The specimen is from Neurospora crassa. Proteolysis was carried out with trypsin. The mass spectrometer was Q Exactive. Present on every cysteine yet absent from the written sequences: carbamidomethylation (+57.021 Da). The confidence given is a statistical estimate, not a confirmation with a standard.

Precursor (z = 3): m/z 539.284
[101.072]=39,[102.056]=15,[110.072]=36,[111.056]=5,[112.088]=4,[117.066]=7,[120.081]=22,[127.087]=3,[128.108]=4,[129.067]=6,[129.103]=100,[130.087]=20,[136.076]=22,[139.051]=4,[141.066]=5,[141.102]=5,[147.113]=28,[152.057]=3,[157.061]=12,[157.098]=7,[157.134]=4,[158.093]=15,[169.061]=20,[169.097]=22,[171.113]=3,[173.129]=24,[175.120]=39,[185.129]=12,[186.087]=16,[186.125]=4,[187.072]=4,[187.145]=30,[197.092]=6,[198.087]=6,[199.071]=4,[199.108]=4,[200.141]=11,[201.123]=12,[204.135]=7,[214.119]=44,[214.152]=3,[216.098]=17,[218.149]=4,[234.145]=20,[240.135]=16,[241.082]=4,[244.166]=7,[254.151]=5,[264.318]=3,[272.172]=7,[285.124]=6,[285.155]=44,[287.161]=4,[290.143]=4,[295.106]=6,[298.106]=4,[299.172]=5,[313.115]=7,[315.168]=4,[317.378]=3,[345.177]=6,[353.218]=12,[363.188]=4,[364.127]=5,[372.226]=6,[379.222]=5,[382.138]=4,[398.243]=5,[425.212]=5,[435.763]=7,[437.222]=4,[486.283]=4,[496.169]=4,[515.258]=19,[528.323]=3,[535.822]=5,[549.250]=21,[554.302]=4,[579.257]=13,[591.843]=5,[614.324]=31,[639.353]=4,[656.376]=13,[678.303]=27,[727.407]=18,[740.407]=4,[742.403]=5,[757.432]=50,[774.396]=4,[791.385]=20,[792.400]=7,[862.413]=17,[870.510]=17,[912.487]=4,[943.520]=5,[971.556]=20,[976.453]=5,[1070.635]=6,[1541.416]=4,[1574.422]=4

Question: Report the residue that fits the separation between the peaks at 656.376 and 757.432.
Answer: Peak-to-peak difference 101.056; matches threonine (T), residue mass 101.048.

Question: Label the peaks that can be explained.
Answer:
ion	m/z
y1 +K	147.11
y2 +G	204.14
y4 +PA	372.23
y5 +R	528.32
y6 +Q	656.38
y7 +T	757.43
y7++	379.22
y8 +L	870.51
y8++	435.76
y9 +T	971.56
y9++	486.28
y10 +V	1070.64
y10++	535.82
b2 +EG	187.07
y1-H2O	129.10
y1-NH3	130.09
y2-H2O	186.13
y6-NH3	639.35
y7-NH3	740.41
b2-H2O	169.06
b4-H2O	313.12
a1	102.06
a3	216.10
internal SQV	315.17
imm Q	101.07
imm R-NH3	112.09

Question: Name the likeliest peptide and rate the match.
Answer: EGGSSQVTLTQRPAGK
Confidence in the match: 99%

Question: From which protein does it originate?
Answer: Transcription factor iws-1 (iws-1, Q870S2), residues 346 to 361.